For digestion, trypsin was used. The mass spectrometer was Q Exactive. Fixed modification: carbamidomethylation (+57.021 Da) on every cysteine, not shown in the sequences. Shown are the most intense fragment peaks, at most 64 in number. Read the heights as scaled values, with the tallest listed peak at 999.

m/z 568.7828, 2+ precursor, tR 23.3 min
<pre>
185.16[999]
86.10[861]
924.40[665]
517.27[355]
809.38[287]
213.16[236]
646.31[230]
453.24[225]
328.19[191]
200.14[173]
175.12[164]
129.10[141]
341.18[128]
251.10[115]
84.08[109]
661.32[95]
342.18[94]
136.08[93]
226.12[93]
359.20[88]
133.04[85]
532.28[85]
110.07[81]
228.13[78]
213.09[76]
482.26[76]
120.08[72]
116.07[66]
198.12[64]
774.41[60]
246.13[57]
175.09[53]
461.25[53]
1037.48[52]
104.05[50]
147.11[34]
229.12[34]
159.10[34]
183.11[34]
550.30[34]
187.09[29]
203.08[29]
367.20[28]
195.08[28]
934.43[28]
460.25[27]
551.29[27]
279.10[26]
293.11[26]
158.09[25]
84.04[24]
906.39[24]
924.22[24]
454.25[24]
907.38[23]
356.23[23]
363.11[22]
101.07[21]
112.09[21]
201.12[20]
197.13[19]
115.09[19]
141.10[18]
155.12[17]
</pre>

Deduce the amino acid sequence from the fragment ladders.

Precursor record: m/z 568.7828 | charge 2+ | neutral mass 1135.551 Da.

y ladder (C-terminus first), start = water + proton (19.018):
y1 175.12: +156.10 = R
y3 359.20: +184.08 = a gap that fits P + S (order open)
y4 460.25: +101.05 = T
y5 517.27: +57.02 = G
y6 646.31: +129.04 = E
y7 809.38: +163.07 = Y
y8 924.40: +115.02 = D
y9 1037.48: +113.08 = L/I
Whole peptide (MH+) minus the last y ion: 99.08 = V

b fragments, read from the N-terminus, starting with one proton (1.007):
b2 213.16: +212.15 = a gap that fits L/I + V (order open)
b3 328.19: +115.03 = D

Result: VLDYEGT<gap 184.08>R, incomplete where a mass is shown. L = Leu or Ile.

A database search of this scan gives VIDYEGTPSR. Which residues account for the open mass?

Gap 184.08 -> PS (184.085)
The whole peptide comes to 1135.551 Da, against 1135.551 measured.

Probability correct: 99%
Labelled peaks: 185.16 (a2), 86.10 (imm L/I), 924.40 (y8), 517.27 (y5), 809.38 (y7), 213.16 (b2), 646.31 (y6), 328.19 (b3), 175.12 (y1), 251.10 (int. DY-CO), 342.18 (y3-NH3), 136.08 (imm Y), 359.20 (y3), 1037.48 (y9), 229.12 (int. ID), 460.25 (y4), 279.10 (int. DY), 293.11 (int. YE), 158.09 (y1-NH3), 84.04 (imm E-H2O), 906.39 (y8-H2O), 907.38 (y8-NH3), 112.09 (imm R-NH3), 201.12 (int. ID-CO)